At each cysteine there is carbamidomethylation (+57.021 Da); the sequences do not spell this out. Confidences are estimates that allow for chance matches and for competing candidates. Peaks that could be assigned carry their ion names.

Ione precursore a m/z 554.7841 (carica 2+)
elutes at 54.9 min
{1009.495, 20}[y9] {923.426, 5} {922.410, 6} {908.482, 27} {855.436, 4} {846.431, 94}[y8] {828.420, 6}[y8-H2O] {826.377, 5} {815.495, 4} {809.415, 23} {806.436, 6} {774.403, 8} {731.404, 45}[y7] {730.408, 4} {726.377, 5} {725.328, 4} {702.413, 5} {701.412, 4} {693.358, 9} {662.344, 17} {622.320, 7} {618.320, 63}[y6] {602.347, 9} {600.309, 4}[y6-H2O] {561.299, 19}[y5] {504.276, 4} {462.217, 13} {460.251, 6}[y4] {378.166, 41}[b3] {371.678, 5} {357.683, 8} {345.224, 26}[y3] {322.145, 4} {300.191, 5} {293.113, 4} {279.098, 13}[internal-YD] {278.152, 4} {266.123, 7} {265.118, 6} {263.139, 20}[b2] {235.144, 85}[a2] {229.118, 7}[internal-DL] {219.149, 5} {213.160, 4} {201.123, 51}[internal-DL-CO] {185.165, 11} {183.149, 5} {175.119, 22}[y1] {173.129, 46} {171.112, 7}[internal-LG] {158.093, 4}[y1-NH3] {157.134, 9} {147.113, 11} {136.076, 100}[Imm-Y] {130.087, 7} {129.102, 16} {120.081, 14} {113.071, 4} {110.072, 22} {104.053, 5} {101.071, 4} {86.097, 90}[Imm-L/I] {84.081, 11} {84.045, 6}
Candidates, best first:
1. VYDLGTDLGR (prob. 99%)
Mods: none | Molecular formula: C48H77N13O17 | Calculated mass: 1107.5560 Da | Cleavages seen: 8 of 9 | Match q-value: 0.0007 | Precursor neutral mass: 1107.554 Da | Stretches of unproven order: L8-G9

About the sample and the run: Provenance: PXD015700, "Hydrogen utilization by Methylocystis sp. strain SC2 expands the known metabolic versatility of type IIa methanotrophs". Sample origin: Methylocystis hydrogenophila. Cell pellets lysed by sonication in 2% sodium deoxycholate with TCEP at 95 °C, alkylated with iodoacetamide, digested with LysC and trypsin, SDC removed with TFA, C18 desalted; label-free LC-MS/MS on Q Exactive. Recorded for this sample: strain: SC2; material: cells. Digested with trypsin. Tandem mass spectra were obtained on Q Exactive.